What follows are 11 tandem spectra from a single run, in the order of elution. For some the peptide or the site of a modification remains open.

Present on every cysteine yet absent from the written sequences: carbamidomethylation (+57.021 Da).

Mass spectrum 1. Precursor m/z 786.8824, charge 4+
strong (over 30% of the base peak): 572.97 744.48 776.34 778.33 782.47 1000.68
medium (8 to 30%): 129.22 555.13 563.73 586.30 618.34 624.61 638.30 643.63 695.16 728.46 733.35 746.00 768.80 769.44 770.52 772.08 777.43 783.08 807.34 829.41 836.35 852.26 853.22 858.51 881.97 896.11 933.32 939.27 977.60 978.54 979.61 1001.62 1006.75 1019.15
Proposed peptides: no confident match

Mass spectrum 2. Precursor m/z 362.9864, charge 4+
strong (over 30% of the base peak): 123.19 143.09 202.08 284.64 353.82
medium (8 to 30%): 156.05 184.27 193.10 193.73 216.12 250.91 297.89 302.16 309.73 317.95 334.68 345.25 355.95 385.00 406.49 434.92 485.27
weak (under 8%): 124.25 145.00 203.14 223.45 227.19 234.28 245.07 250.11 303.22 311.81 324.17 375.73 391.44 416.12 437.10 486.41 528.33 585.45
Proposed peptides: no confident match

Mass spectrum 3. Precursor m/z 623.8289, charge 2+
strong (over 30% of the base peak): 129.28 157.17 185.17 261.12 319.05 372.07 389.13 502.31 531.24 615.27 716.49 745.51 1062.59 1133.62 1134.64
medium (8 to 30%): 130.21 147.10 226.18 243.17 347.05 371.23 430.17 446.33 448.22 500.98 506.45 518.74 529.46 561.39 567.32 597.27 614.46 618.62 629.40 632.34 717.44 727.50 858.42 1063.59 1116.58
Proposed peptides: no reliable match

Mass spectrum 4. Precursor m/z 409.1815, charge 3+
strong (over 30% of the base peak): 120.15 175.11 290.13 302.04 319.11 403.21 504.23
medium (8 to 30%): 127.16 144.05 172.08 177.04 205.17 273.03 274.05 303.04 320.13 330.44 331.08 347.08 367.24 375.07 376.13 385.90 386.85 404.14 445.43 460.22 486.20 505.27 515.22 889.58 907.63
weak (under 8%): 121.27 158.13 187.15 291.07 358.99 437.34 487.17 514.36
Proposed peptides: unassigned

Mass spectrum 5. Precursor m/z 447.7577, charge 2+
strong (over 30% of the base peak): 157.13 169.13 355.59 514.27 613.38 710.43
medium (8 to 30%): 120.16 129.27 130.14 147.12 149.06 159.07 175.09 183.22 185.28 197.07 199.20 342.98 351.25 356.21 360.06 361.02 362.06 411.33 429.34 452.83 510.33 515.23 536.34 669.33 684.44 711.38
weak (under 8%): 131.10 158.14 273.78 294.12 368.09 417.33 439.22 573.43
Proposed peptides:
* ALPVYGFK | 98%
Modified residues: none
Elemental formula: C45H67N9O10
Theoretical neutral mass: 893.5011 Da
Share of listed intensity explained: 54%
Residues the ladder does not order: A1-L2
What each peak is: y1 = 147.12 | y2 = 294.12 | y3 = 351.25 | y4 = 514.27 | y5 = 613.38 | y6 = 710.43 | y6++ = 355.59 | b2 = 185.28 | a2 = 157.13 | a6 = 573.43 | F immonium = 120.16 | y4 iso1 = 515.23 | y6 iso1 = 711.38

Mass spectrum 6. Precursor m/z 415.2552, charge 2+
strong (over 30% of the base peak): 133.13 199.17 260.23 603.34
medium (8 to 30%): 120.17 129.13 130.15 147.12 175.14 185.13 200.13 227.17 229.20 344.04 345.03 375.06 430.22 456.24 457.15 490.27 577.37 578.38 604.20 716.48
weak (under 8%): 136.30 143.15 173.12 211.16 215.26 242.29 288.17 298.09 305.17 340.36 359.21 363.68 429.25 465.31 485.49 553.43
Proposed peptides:
* LIDIDLK | 85%
Modified residues: none
Elemental formula: C38H68N8O12
Theoretical neutral mass: 828.4957 Da
Share of listed intensity explained: 46%
Species: Methylorubrum extorquens
Residues the ladder does not order: D3-D5
What each peak is: y1 = 147.12 | y2 = 260.23 | y5 = 603.34 | y6 = 716.48 | b2 = 227.17 | y1-H2O = 129.13 | y2-H2O = 242.29 | a2 = 199.17 | y5 iso1 = 604.20

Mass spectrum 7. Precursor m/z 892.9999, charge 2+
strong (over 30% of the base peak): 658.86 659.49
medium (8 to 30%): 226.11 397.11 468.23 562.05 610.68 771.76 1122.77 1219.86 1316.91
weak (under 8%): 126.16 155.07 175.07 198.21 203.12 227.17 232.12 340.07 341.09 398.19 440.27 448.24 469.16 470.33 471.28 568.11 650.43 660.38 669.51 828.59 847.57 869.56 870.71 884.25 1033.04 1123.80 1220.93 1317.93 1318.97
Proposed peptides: none found

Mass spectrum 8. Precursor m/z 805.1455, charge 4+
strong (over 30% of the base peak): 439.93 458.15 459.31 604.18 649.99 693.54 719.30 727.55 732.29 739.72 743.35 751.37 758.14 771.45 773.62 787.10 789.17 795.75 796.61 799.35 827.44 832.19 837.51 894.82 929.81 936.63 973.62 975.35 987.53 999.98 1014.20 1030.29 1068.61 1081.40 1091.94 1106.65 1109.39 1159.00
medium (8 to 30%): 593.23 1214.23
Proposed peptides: none found

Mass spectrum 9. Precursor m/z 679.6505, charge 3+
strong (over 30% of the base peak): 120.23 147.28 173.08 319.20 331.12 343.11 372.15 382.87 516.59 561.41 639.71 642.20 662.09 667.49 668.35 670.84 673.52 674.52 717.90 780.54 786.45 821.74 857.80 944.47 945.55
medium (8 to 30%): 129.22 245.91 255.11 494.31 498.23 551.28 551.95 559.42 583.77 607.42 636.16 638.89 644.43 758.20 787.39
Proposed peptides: unassigned

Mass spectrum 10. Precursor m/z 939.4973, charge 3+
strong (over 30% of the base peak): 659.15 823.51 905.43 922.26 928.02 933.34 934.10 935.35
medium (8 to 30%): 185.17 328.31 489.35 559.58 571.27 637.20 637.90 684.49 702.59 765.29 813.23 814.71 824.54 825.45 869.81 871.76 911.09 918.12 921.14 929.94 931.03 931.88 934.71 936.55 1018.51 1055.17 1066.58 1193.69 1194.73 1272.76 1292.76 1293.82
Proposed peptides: not identified

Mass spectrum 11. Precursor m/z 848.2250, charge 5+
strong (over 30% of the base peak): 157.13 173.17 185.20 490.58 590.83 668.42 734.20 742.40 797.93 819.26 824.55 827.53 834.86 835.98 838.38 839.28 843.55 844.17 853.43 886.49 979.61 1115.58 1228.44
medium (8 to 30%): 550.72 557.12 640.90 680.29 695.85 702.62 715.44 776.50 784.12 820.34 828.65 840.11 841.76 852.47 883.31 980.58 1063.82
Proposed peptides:
* AITPDRWLNEGETVTVGGLTFDIWHAPGHSPGSVVFMSR | 60%
What each peak is: y9 = 979.61 | y19++ = 1063.82 | y23++ = 1228.44 | y23+++ = 819.26 | y24+++ = 852.47 | b2 = 185.20 | b13++ = 742.40 | a2 or y1-H2O = 157.13 | y9 iso1 = 980.58

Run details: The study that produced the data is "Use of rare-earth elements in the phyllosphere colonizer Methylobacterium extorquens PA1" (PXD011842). The specimen is from Methylorubrum extorquens PA1. Recorded for this sample: strain: PA1; material: bacterial cells; setting: in planta (Arabidopsis thaliana phyllosphere). Proteolytic enzyme: trypsin. MS instrument: Orbitrap Fusion | fragmentation: HCD. Fragments were measured at unit resolution, so match them within 0.5 m/z.